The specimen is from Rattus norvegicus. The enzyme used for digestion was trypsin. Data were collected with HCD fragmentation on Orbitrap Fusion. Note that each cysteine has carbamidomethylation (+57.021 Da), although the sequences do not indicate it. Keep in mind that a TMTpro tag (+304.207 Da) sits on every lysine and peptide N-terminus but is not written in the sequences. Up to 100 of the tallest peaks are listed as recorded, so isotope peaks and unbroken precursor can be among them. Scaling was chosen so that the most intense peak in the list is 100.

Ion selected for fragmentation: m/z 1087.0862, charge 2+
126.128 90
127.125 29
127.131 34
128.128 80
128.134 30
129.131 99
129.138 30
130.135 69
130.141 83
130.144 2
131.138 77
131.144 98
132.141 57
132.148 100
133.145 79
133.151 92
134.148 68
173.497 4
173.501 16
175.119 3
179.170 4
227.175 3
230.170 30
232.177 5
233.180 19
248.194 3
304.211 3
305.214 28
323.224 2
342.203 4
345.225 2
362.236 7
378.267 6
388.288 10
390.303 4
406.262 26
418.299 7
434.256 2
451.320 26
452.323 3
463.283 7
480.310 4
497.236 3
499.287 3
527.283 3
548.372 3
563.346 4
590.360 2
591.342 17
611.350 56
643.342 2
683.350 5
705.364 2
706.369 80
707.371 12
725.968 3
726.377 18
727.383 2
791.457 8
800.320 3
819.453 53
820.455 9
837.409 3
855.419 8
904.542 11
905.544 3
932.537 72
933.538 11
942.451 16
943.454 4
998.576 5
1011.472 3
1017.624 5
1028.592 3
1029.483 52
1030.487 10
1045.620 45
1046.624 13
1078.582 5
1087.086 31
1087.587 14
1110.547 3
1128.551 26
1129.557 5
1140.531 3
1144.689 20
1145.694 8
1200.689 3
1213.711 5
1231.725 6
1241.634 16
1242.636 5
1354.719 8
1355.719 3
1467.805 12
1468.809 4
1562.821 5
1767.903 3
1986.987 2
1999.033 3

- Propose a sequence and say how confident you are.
  TGQDLLLVSSEDCK - very high, 99%

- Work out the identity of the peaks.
  126.128 [reporter ion], 127.125 [reporter ion], 127.131 [reporter ion], 128.128 [reporter ion], 128.134 [reporter ion], 129.131 [reporter ion], 129.138 [reporter ion], 130.135 [reporter ion], 130.141 [reporter ion], 130.144 [reporter ion], 131.138 [reporter ion], 131.144 [reporter ion], 132.141 [reporter ion], 132.148 [reporter ion], 133.145 [reporter ion], 133.151 [reporter ion], 134.148 [reporter ion], 227.175 [internal LL], 305.214 [intact tag], 342.203 [internal DLL], 378.267 [a1], 406.262 [b1], 451.320 [y1], 452.323 [y1 isotope], 463.283 [b2], 563.346 [a3], 591.342 [b3], 611.350 [y2], 706.369 [b4], 707.371 [b4 isotope], 726.377 [y3], 727.383 [y3 isotope], 791.457 [a5], 819.453 [b5], 820.455 [b5 isotope], 837.409 [y4-H2O], 855.419 [y4], 904.542 [a6], 905.544 [a6 isotope], 932.537 [b6], 933.538 [b6 isotope], 942.451 [y5], 943.454 [y5 isotope], 1011.472 [y6-H2O], 1017.624 [a7], 1028.592 [b7-NH3], 1029.483 [y6], 1030.487 [y6 isotope], 1045.620 [b7], 1046.624 [b7 isotope], 1078.582 [parent-NH3++], 1087.086 [parent++], 1087.587 [parent++ isotope], 1110.547 [y7-H2O], 1128.551 [y7], 1129.557 [y7 isotope], 1144.689 [b8], 1145.694 [b8 isotope], 1213.711 [b9-H2O], 1231.725 [b9], 1241.634 [y8], 1242.636 [y8 isotope], 1354.719 [y9], 1355.719 [y9 isotope], 1467.805 [y10], 1468.809 [y10 isotope], 1562.821 [b12], 1767.903 [y13]

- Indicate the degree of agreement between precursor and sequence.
  With a calculated m/z of 1087.0869, the error comes to -0.7 ppm.

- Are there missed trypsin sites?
  No site was missed.